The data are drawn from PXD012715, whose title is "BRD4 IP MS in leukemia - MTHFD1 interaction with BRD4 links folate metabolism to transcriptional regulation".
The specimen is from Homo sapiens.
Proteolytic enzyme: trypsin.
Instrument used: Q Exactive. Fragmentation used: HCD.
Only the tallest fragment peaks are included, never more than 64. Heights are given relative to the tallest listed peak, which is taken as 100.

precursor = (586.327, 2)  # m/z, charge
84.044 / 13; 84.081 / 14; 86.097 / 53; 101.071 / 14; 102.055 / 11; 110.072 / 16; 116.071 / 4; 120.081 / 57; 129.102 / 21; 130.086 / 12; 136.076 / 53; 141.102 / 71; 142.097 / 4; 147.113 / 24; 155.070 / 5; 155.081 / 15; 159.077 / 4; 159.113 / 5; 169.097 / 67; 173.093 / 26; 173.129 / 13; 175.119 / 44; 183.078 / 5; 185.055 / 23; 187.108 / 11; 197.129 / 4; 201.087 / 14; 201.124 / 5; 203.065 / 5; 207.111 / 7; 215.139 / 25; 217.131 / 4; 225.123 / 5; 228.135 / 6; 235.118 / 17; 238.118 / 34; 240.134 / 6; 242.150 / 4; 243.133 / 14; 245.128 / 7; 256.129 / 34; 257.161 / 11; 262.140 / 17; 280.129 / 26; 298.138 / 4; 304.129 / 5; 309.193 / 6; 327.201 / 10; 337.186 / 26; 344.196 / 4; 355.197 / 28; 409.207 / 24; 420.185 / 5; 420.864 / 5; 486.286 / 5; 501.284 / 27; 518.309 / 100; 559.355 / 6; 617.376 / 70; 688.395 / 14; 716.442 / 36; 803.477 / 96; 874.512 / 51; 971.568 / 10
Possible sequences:
- EAPASVVPFVR, 0.99
Mods: none | Calculated monoisotopic mass: 1170.6397 Da | Matched intensity: 65% | Cleavages seen: 7 of 10 | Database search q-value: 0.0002 | Species: Homo sapiens
Labelled peaks: 175.119 -> y1; 518.309 -> y4; 617.376 -> y5; 309.193 -> y5++; 716.442 -> y6; 803.477 -> y7; 874.512 -> y8; 971.568 -> y9; 486.286 -> y9++; 201.087 -> b2; 298.138 -> b3; 257.161 -> y2-NH3; 501.284 -> y4-NH3; 183.078 -> b2-H2O; 280.129 -> b3-H2O; 102.055 -> a1; 173.093 -> a2; 141.102 -> AP-CO internal; 159.077 -> AS internal; 159.113 -> SV-CO internal; 169.097 -> AP internal; 187.108 -> SV internal; 197.129 -> VP internal; 238.118 -> PAS-H2O internal; 240.134 -> APA internal; 245.128 -> PF internal; 256.129 -> PAS internal; 344.196 -> VPF internal; 355.197 -> PASV internal; 84.044 -> imm(E-H2O); 120.081 -> imm(F)